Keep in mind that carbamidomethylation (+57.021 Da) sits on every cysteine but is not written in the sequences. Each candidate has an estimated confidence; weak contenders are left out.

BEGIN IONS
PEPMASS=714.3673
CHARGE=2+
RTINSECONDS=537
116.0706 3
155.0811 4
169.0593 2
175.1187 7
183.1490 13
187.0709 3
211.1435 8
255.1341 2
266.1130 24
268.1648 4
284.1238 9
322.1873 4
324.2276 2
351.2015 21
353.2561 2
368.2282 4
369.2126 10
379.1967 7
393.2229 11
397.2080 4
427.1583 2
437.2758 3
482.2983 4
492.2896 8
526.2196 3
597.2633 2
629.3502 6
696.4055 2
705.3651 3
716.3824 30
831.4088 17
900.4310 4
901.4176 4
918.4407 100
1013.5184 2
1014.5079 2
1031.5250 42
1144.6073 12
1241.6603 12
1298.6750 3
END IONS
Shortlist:
#1 EGPLLSDSHVAFR (confident, 99%)
PTMs: none
Backbone bonds with an ion: 12 of 12
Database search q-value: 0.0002
Neutral mass: 1426.720 Da
Labelled peaks: {"y8": 918.4407, "y9": 1031.5250, "y6": 716.3824, "b3-H2O": 266.1130, "y7": 831.4088, "internal-PL-CO": 183.1490, "y11": 1241.6603, "y10": 1144.6073, "y3": 393.2229, "a4": 369.2126, "b3": 284.1238, "y4": 492.2896, "internal-PL": 211.1435, "y1": 175.1187, "b4-H2O": 379.1967, "y5": 629.3502, "internal-GPL": 268.1648, "y2": 322.1873, "b4": 397.2080, "y8-NH3": 901.4176, "internal-GP": 155.0811, "y8-H2O": 900.4310, "b2": 187.0709, "p-H2O 2+": 705.3651, "y12": 1298.6750, "internal-SDSH": 427.1583, "y9-H2O": 1013.5184, "internal-PLL": 324.2276, "b2-H2O": 169.0593}

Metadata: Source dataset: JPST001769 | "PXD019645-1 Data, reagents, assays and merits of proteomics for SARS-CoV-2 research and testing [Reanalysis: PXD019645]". Enzymatic digestion was performed using trypsin. The data come from Orbitrap Fusion Lumos.